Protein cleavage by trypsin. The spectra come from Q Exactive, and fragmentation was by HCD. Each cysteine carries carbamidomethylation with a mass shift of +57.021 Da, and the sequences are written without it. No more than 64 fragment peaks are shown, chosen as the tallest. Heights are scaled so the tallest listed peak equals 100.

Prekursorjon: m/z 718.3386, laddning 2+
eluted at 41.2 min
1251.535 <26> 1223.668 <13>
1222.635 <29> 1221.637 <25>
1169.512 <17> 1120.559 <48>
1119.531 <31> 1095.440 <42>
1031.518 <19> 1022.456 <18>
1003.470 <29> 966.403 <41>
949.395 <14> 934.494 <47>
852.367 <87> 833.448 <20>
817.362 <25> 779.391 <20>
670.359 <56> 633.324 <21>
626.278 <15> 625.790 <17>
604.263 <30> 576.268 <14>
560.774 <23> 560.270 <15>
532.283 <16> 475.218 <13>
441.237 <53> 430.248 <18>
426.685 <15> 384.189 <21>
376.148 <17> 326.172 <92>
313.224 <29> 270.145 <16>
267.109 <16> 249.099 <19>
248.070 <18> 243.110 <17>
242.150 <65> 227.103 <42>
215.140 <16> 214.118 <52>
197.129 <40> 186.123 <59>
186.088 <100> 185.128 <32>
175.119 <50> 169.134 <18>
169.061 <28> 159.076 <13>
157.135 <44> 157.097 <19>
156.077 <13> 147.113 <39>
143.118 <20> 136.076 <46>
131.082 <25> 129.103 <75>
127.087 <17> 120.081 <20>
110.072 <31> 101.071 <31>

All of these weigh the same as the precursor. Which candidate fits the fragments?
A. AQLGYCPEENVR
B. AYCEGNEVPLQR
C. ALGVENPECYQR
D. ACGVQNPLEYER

Candidate C, ALGVENPECYQR. In terms of matched b and y ions, the counts are 1 for A, 1 for B, 9 for C and 1 for D.

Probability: 99%
Assigned peaks: 101.071 is imm(Q); 136.076 is imm(Y); 157.135 is a2; 175.119 is y1; 185.128 is b2; 242.150 is b3; 426.685 is y6++; 626.278 is y4; 852.367 is y6; 949.395 is y7-NH3; 966.403 is y7; 1095.440 is y8; 1251.535 is y10